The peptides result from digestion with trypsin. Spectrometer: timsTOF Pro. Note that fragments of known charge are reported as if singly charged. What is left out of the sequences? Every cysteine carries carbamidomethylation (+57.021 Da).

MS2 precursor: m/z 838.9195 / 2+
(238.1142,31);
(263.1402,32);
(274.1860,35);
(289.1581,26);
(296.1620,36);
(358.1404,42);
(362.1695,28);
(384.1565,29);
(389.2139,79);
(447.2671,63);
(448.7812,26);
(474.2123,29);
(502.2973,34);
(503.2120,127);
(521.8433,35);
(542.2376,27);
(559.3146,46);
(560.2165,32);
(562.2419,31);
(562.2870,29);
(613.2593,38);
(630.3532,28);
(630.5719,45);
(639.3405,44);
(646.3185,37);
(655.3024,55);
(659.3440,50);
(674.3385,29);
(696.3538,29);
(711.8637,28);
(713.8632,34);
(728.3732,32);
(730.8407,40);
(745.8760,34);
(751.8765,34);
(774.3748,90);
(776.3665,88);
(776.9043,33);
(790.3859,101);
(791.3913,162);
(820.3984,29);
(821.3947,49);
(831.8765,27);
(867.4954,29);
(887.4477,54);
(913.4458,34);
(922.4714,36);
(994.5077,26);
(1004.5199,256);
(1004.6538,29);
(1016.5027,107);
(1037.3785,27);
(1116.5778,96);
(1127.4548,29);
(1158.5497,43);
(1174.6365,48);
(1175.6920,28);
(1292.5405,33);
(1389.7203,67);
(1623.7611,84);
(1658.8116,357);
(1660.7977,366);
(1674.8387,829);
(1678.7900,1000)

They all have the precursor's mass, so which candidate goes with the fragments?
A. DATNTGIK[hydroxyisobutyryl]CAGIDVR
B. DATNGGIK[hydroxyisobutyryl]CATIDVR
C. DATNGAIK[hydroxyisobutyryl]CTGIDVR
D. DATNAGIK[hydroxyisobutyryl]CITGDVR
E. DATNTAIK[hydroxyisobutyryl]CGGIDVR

Answer A: DATNTGIK[hydroxyisobutyryl]CAGIDVR.

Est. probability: 90%
Marked peaks: 274.1860 [y2+] | 384.1565 [b4-H2O+] | 389.2139 [y3+] | 502.2973 [y4+] | 503.2120 [b5+] | 559.3146 [y5+] | 630.3532 [y6+] | 655.3024 [b7-H2O+] | 745.8760 [y13++] | 790.3859 [y7+] | 887.4477 [b8+] | 1004.5199 [y8+] | 1174.6365 [y10+] | 1389.7203 [y12+]